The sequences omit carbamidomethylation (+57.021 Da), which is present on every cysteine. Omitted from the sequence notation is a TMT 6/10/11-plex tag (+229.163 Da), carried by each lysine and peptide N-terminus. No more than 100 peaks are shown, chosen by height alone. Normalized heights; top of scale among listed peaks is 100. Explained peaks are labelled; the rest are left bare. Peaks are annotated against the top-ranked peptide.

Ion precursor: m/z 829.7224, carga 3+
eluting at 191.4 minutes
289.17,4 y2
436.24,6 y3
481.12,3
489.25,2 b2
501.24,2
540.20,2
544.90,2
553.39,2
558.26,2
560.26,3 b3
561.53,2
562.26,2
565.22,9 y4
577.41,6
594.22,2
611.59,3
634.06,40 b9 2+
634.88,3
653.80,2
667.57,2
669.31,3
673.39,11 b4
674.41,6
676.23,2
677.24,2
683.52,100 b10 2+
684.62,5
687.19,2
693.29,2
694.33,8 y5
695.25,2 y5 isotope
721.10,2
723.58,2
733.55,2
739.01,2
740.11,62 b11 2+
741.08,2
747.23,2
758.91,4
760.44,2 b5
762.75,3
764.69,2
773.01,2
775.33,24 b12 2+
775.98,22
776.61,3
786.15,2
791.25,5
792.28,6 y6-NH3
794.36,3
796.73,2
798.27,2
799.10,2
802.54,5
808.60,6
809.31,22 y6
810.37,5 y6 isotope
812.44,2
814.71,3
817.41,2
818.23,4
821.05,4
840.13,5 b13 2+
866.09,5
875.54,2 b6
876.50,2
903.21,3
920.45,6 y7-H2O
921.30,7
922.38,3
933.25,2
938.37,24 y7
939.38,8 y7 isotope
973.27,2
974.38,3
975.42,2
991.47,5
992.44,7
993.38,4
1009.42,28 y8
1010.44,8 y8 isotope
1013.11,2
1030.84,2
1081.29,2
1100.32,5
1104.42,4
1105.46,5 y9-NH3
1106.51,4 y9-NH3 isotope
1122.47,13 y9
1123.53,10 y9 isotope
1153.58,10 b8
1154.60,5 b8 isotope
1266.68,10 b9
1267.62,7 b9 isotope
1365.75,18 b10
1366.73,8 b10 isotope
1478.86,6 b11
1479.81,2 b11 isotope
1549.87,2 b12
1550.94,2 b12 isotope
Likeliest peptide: CVALSDYDLVLAEDEEM[+15.9949]NR (confidence 99%)
Modifications: oxidation on M17
Mass error: -2.2 ppm
Matched intensity: 70%
Neutral mass: 2486.145 Da
Peptide ends: one end was not made by the enzyme
Order not shown by the fragments: C1-V2, Y7-D8, N18-R19

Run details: Species: Rattus norvegicus. Liver homogenised, or plasma depleted of six abundant proteins; SDS denaturation, TCEP/iodoacetamide, acetone precipitation, trypsin/LysC digest, TMT labelling, high-pH reversed-phase fractionation into 8 fractions; nanoLC C18 75 cm, Orbitrap Fusion Lumos SPS-MS3. Digested with trypsin. Which instrument and fragmentation? Orbitrap Fusion Lumos and CID. Fragments were measured at unit resolution, so match them within 0.5 m/z.